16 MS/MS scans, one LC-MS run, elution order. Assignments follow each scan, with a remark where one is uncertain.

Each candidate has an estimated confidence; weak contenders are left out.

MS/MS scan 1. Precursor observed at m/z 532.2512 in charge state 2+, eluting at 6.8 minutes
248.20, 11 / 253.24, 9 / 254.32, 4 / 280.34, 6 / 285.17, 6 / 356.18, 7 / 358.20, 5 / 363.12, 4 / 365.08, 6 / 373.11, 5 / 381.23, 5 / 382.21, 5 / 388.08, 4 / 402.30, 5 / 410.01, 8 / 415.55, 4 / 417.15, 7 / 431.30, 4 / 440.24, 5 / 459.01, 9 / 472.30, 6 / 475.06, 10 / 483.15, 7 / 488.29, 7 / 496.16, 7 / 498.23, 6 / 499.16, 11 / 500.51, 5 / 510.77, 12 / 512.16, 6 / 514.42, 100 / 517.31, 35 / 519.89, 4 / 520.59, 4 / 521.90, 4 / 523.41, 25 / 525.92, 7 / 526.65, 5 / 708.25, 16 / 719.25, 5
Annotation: no assignments
Possible identities: not identified

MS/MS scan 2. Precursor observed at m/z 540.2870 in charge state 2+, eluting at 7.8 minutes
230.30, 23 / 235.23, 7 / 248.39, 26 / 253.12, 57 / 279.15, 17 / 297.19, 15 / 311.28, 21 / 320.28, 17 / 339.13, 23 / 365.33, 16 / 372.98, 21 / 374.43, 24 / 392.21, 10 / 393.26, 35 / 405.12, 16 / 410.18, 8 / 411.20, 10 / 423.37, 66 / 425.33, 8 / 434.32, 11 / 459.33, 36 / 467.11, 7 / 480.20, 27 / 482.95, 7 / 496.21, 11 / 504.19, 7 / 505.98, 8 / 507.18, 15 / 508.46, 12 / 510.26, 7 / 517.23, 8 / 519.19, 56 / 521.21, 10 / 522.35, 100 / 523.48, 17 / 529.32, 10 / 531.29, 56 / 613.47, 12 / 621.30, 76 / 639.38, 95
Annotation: no assignments
Possible identities: no reliable match

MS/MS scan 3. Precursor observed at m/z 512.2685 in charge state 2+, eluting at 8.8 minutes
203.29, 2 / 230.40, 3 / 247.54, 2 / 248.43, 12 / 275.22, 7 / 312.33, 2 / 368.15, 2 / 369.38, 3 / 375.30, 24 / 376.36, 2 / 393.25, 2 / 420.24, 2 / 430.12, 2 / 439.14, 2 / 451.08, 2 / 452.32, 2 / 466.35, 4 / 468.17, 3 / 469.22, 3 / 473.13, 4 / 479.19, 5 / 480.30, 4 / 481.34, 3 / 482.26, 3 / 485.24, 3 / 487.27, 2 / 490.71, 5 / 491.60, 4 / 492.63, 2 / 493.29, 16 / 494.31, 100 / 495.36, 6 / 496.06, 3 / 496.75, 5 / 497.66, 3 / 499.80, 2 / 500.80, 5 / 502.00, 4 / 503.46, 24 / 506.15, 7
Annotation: no assignments
Possible identities: none found

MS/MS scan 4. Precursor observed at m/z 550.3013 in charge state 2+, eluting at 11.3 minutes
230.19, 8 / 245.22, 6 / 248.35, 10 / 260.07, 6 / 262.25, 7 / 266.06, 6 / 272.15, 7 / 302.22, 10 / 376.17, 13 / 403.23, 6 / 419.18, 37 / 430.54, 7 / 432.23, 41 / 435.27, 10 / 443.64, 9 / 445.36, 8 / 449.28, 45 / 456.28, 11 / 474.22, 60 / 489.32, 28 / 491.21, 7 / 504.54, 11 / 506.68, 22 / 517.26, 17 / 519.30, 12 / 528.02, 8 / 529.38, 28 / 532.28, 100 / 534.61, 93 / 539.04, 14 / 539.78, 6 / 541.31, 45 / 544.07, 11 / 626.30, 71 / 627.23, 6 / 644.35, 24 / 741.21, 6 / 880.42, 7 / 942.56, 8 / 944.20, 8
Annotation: no assignments
Possible identities: no confident match

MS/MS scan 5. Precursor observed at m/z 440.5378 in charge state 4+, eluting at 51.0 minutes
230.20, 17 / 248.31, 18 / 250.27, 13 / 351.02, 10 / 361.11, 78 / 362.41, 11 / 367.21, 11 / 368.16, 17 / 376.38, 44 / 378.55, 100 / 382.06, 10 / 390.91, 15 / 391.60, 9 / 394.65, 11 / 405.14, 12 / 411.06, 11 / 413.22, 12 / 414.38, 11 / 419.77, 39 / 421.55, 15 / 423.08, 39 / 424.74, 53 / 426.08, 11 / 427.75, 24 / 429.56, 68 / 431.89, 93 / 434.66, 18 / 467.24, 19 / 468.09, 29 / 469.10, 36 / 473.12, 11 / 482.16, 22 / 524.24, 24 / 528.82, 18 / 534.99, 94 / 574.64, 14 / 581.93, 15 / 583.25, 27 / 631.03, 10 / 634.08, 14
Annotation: no assignments
Possible identities: not identified

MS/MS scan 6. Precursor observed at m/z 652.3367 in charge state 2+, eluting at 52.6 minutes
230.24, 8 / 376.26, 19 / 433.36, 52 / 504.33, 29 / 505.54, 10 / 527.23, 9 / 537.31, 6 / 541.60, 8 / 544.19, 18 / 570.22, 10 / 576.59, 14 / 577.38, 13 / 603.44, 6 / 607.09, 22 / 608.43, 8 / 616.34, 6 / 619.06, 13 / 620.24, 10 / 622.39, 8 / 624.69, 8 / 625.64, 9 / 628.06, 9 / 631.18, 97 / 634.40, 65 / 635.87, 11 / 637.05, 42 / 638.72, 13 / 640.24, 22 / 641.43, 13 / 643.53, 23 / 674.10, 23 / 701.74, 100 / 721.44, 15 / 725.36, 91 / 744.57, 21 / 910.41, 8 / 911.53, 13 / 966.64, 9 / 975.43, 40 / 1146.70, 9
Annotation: y8 911.53; b4 634.40; b5 721.44; b4-H2O 616.34; precursor-H2O++ 643.53
Possible identities:
1. (tmt)-YAGLSTC(cam)FR: speculative
2. (tmt)-YQTVM(ox)FNR: speculative
More than one sequence is compatible with the scan.

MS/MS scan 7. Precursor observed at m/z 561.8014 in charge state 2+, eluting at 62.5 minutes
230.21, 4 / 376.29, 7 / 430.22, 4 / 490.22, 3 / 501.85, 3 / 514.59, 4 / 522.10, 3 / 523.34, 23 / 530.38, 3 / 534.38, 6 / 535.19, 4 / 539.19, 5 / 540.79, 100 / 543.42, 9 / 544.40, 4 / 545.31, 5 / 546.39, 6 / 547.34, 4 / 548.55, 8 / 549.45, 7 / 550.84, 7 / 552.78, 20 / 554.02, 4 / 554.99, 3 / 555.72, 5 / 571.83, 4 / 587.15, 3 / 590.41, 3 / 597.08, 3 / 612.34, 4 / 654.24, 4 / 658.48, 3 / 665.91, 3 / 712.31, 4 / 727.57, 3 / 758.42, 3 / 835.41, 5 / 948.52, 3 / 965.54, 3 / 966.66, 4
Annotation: no assignments
Possible identities: no reliable match

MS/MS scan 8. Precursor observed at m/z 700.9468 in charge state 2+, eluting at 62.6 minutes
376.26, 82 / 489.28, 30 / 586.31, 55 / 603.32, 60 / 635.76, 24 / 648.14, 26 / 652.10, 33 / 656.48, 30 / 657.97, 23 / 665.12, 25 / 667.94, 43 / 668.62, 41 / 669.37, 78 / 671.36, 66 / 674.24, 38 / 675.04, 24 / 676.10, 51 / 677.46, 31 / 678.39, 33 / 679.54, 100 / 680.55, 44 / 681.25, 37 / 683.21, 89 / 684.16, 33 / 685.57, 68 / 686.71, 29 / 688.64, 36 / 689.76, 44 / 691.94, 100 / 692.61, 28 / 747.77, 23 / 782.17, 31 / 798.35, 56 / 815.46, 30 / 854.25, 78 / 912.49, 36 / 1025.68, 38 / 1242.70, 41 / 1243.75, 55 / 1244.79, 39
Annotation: y1 376.26; y2 489.28; y3 603.32; y5 815.46; b3 586.31; b6 912.49; b7 1025.68; precursor-H2O++ 691.94; precursor-NH3++ 692.61
Possible identities:
1. (tmt)-GEK(ac)LVNLK(tmt): tentative

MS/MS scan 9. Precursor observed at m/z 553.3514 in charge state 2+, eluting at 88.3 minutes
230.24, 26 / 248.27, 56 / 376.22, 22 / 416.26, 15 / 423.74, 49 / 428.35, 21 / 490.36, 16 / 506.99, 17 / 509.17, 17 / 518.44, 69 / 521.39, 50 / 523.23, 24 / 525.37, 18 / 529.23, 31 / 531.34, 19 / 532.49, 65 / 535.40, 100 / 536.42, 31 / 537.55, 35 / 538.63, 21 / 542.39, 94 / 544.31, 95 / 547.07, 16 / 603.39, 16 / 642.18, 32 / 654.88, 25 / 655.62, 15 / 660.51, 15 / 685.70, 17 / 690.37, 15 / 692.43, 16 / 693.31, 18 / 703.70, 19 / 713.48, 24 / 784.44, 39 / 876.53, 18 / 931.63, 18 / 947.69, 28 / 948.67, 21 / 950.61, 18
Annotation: y6 690.37; b2 416.26; b3 529.23; b4 642.18; b5 713.48; b6 784.44; b7 931.63; precursor-H2O++ 544.31
Possible identities:
1. (tmt)-SVLLAAFR: good

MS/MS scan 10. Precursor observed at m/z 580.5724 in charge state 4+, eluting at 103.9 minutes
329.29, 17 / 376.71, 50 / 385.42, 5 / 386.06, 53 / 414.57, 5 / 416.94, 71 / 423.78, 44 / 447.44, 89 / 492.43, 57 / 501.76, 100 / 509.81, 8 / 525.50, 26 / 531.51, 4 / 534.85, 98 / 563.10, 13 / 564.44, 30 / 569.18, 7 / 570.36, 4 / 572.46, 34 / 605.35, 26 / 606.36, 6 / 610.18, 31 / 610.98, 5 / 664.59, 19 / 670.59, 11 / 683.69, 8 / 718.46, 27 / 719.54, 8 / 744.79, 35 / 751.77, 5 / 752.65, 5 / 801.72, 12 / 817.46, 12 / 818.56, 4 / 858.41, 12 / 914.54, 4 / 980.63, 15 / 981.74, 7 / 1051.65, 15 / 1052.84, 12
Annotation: no assignments
Possible identities: no reliable match

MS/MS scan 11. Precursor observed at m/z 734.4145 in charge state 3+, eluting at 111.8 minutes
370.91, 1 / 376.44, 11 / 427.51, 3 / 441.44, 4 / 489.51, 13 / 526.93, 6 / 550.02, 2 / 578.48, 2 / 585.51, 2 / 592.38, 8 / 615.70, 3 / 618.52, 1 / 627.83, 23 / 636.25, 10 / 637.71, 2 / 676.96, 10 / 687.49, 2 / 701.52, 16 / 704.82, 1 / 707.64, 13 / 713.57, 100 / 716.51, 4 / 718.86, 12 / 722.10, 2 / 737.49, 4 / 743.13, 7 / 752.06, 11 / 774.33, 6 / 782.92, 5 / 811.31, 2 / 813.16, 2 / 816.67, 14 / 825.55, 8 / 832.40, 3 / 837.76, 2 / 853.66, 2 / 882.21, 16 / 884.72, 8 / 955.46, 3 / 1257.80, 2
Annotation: no assignments
Possible identities: unidentified

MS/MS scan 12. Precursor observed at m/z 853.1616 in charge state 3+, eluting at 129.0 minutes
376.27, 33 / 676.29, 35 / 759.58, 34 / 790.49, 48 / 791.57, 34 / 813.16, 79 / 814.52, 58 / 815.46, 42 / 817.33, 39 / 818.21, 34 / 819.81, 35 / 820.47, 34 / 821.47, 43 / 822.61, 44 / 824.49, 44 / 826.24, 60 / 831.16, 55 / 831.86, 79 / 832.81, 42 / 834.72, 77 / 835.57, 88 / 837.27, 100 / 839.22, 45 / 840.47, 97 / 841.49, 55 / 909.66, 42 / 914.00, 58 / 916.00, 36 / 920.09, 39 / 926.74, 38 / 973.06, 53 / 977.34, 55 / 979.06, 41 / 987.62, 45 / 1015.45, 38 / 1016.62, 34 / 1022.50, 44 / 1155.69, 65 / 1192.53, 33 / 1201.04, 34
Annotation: no assignments
Possible identities: unassigned

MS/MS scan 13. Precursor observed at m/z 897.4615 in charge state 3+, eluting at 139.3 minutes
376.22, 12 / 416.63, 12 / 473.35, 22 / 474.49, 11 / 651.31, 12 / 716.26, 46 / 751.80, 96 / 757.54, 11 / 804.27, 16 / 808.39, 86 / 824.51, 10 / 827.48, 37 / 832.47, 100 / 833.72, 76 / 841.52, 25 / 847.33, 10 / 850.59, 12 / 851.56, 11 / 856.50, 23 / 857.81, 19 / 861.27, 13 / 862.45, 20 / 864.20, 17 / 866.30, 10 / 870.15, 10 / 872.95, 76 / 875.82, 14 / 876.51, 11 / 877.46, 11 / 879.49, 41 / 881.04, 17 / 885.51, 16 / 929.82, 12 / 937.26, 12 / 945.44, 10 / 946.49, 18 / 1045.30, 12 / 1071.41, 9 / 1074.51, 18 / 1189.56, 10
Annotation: no assignments
Possible identities: no peptide assigned

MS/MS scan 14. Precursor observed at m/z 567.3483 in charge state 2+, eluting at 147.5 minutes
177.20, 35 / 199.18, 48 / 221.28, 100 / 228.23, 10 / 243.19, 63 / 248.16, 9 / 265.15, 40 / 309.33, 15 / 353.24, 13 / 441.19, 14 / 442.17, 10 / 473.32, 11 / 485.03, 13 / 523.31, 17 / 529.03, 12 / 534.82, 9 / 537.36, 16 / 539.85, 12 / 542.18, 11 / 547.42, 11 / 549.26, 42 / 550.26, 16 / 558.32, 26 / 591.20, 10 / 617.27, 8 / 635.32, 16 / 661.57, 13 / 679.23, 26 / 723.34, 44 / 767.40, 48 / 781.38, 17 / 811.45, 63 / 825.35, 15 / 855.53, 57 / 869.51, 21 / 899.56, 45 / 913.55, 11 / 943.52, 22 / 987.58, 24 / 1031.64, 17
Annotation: no assignments
Possible identities: no confident match

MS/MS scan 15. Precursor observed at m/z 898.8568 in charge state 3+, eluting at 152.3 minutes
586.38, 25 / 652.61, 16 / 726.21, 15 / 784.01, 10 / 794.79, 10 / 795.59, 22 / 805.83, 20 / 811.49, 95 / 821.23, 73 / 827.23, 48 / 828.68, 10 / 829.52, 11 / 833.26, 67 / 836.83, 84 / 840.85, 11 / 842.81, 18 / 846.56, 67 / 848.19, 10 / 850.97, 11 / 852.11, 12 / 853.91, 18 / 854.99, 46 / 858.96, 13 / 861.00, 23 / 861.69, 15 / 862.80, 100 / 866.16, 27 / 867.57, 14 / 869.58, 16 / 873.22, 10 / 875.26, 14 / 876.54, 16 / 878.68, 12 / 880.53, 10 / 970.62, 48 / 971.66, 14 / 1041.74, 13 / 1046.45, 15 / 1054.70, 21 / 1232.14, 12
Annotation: no assignments
Possible identities: no confident match

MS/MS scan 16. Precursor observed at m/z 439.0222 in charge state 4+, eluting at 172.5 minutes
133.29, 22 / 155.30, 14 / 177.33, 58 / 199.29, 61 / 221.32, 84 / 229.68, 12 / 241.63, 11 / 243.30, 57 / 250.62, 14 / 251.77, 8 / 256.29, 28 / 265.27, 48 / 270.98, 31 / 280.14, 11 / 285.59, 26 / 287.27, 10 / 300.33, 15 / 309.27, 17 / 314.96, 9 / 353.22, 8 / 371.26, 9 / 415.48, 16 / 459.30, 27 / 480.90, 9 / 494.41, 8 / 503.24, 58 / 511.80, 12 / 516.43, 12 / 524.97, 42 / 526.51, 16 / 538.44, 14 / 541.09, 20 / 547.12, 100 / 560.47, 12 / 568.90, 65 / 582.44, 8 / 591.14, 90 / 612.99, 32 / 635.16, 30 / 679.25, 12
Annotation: no assignments
Possible identities: unknown

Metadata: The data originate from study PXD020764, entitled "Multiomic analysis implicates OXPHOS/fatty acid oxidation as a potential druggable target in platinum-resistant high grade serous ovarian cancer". The biological source of the sample is Homo sapiens. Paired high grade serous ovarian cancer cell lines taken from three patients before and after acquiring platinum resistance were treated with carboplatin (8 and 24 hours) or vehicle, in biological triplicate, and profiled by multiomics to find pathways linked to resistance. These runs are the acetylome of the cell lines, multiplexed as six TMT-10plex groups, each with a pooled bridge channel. Experimental condition: material: cells; health: high grade serous ovarian cancer; extract: acetyl-lysine peptide enrichment (acetylome); multiplexed conditions: cell line pairs (platinum-sensitive and resistant), carboplatin 8 h, 24 h or vehicle, plus bridge channel. Proteolysis: trypsin. Setup: Orbitrap Fusion, CID. Fragments were measured at unit resolution, so match them within 0.5 m/z.